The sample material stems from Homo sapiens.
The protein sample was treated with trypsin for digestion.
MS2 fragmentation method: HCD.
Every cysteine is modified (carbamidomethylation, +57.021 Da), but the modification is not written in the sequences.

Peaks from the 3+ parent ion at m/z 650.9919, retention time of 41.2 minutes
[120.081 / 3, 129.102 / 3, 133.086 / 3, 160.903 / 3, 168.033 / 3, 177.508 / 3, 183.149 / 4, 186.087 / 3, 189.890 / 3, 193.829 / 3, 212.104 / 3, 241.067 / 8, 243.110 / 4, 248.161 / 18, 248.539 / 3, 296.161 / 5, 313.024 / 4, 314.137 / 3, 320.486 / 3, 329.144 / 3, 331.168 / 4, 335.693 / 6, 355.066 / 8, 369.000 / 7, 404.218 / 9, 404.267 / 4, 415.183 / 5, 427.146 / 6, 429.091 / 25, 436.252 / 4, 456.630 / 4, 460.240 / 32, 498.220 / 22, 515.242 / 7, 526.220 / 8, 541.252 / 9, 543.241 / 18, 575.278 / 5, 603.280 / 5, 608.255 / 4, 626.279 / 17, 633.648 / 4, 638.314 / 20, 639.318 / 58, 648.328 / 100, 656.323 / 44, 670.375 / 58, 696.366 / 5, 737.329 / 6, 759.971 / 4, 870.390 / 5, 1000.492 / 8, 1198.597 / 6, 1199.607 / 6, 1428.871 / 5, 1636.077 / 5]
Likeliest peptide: QAEDVLPPTSDQPLPDTK, 90%
Mods: none | Elemental formula: C84H135N21O32 | Calculated monoisotopic mass: 1949.9582 Da | Source protein: Mediator of RNA polymerase II transcription subunit 9 (MED9, Q9NWA0) | Taxon: Homo sapiens | Observed mass: 1949.954 Da | Stretches of unproven order: Q1-E3, D4-V5, P8-T9, S10-Q12, P13-L14, P15-D16, T17-K18
What each peak is:
| m/z | ion |
|---|---|
| 648.328 | y12++ |
| 639.318 | y12-H2O++ |
| 670.375 | y6 |
| 656.323 | b6 |
| 460.240 | y4 |
| 498.220 | int PPTSD |
| 638.314 | b6-H2O |
| 543.241 | b5 |
| 248.161 | y2 |
| 626.279 | int PPTSDQ |
| 526.220 | b5-NH3 |
| 1000.492 | y9 |
| 515.242 | a5 |
| 427.146 | b4-NH3 |
| 1199.607 | y11 isotope |
| 1198.597 | y11 |
| 335.693 | y6++ |
| 415.183 | int AEDV |
| 296.161 | int PPT |
| 129.102 | y1-H2O |
| 329.144 | b3 |
| 314.137 | int PDT |